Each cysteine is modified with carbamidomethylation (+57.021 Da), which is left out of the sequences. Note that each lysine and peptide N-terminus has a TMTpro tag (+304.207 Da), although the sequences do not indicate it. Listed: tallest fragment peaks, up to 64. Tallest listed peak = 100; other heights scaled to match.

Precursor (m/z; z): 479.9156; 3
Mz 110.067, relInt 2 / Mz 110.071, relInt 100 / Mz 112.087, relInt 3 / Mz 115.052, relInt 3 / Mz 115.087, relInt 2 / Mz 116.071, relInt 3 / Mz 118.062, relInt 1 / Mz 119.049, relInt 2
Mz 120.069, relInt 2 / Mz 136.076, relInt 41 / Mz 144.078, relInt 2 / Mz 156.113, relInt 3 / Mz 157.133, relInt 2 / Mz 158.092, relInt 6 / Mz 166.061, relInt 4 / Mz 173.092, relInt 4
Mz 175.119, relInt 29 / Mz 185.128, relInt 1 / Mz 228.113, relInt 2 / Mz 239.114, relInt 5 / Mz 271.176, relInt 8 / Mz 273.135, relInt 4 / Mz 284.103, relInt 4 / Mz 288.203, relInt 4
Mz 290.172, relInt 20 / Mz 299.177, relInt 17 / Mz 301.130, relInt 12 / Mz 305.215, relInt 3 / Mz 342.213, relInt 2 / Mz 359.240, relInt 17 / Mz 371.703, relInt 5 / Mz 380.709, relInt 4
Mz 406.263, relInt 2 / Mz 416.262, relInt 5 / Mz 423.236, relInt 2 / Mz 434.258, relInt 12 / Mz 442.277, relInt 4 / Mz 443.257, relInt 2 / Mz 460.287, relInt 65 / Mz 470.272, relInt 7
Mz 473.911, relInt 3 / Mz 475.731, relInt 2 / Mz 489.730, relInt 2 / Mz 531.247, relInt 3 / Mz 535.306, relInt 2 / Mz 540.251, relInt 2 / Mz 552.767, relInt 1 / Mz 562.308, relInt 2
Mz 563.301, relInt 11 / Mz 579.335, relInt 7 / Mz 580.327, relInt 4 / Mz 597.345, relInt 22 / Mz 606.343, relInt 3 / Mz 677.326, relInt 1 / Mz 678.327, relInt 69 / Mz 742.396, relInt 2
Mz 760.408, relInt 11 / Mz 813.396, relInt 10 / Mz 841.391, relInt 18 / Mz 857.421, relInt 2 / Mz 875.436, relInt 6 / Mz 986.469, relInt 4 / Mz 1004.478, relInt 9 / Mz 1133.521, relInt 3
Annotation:
175.119  y1 +R
288.203  y2 +L
359.240  y3 +A
460.287  y4 +T
597.345  y5 +H
299.177  y5²⁺
760.408  y6 +Y
380.709  y6²⁺
875.436  y7 +D
1004.478  y8 +E
434.258  b1 +E
563.301  b2 +E
678.327  b3 +D
841.391  b4 +Y
489.730  b5²⁺ +H
540.251  b6²⁺ +T
158.092  y1-NH3
271.176  y2-NH3
342.213  y3-NH3
442.277  y4-H2O
443.257  y4-NH3
579.335  y5-H2O
290.172  y5-H2O²⁺
742.396  y6-H2O
371.703  y6-H2O²⁺
857.421  y7-H2O
986.469  y8-H2O
531.247  b6-H2O²⁺
406.263  a1
535.306  a2
813.396  a4
473.911  precursor-H2O³⁺
157.133  internal AL-CO
173.092  internal TA
185.128  internal AL
239.114  internal HT
273.135  internal YH-CO
301.130  internal YH
423.236  internal HTAL
110.071  immonium H
112.087  immonium R-NH3
136.076  immonium Y
305.215  intact tag
Peptide call: EEDYHTALR
Chance of being right: 99%
Elemental formula: C56[13C]7H97N15[15N]2O21 | Calculated mass: 1436.7220 Da | Error: +2.0 ppm | Cleavages seen: 8 of 8 | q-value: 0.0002 | Organism: Homo sapiens | Measured neutral mass: 1436.725 Da

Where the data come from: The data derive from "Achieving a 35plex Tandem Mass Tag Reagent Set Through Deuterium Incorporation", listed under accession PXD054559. organism=Homo sapiens. The sample: material: cells. The proteins underwent trypsin digestion. Fragmented by HCD.